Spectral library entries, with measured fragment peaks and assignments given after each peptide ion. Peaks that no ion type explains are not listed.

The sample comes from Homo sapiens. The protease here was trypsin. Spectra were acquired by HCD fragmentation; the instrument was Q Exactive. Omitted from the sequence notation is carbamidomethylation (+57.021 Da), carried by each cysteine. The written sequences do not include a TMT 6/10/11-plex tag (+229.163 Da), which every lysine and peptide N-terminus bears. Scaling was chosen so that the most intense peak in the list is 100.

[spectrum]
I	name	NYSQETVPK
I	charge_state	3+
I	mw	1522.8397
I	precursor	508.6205
pic 136.076 / 6 <imm. Y>, pic 230.170 / 36 <whole tag>, pic 237.168 / 17 <y2 2+>, pic 258.108 / 1 <QE internal>, pic 316.218 / 1 <a1>,
pic 344.213 / 16 <b1>, pic 376.276 / 43 <y1>, pic 473.329 / 100 <y2>, pic 479.283 / 8 <a2>, pic 566.313 / 4 <a3>,
pic 572.398 / 1 <y3>, pic 576.298 / 12 <b3-H2O>, pic 594.309 / 24 <b3>, pic 655.434 / 1 <y4-H2O>, pic 694.372 / 4 <a4>,
pic 704.356 / 4 <b4-H2O>, pic 722.367 / 18 <b4>, pic 823.413 / 6 <a5>, pic 851.410 / 17 <b5>, pic 924.462 / 3 <a6>,
pic 934.446 / 17 <b6-H2O>, pic 952.458 / 5 <b6>
Conf.: high, 99%